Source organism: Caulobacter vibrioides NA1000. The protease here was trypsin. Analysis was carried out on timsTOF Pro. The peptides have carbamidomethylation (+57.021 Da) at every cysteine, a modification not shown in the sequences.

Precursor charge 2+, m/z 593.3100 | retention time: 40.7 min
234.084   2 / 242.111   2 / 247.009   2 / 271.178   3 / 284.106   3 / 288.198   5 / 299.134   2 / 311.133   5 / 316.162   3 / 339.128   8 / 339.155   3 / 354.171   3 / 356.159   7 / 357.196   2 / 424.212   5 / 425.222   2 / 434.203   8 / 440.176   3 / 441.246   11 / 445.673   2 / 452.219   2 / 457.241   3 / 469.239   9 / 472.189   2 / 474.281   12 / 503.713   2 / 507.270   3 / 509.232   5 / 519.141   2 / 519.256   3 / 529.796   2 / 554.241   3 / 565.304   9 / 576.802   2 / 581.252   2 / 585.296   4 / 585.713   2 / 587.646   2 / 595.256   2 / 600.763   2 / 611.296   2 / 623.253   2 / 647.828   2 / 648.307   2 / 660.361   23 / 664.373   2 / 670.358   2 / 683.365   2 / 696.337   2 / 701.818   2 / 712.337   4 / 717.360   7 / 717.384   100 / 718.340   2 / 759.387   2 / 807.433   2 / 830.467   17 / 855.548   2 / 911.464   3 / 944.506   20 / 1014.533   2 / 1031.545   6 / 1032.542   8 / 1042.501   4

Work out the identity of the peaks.
717.384 = y5, 660.361 = y4, 944.506 = y7, 830.467 = y6, 474.281 = y3, 441.246 = a5, 469.239 = b5, 339.128 = b4-NH3, 1032.542 = y8 isotope, 356.159 = b4, 1031.545 = y8, 288.198 = y2, 509.232 = b6-NH3, 712.337 = b7, 271.178 = y2-NH3, 507.270 = y8-H2O++, 452.219 = b5-NH3, 299.134 = internal PSN, 242.111 = b3

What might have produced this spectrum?
GPSNIGWWLR
Reliability: firm

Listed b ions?
b3, b4, b5 and b7.

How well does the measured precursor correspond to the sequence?
The error is -3.1 ppm, given a calculated m/z of 593.3118.

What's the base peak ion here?
Identity of m/z 717.384: y5 - the last 5 residues (GWWLR), charge 1+.